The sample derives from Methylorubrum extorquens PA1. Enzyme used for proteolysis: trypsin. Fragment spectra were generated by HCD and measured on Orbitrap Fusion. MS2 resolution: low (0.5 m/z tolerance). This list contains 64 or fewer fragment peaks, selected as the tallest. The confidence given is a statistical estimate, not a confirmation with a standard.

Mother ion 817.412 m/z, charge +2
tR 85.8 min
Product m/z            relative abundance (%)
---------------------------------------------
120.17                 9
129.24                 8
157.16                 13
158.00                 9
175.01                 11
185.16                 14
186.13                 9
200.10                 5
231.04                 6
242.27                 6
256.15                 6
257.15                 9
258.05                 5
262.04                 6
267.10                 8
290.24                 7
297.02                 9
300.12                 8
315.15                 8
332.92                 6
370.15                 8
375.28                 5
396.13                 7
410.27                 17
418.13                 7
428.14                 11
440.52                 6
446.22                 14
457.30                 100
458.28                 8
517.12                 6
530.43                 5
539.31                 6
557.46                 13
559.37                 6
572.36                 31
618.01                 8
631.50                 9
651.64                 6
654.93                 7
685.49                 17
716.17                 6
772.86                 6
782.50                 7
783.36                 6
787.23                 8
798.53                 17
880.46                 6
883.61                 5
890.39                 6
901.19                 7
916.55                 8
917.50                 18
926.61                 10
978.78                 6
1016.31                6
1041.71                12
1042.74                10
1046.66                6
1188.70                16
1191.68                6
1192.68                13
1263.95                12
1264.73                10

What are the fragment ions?
457.30 (y4), 572.36 (y5), 685.49 (y6), 798.53 (y7), 1188.70 (y10), 446.22 (b5), 157.16 (y1-H2O), 1041.71 (y9), 1042.74 (y9 isotope), 926.61 (y8), 120.17 (immonium F), 315.15 (b4-H2O), 458.28 (y4 isotope), 651.64 (y11²⁺)

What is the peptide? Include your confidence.
1. SGSTLFDQILDPANR | near certain

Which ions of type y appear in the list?
y4, y5, y6, y7, y8, y9, y10 and y11.

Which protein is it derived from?
Cytochrome P450 (KEC54_22510, A0AAX3WCT7), residues 2 to 16 (not unique: other genes encoding it, 1).

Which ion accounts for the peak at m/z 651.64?
The m/z 651.64 peak is y11²⁺, meaning the last 11 residues (LFDQILDPANR), charge 2+.

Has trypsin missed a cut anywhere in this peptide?
Zero missed sites.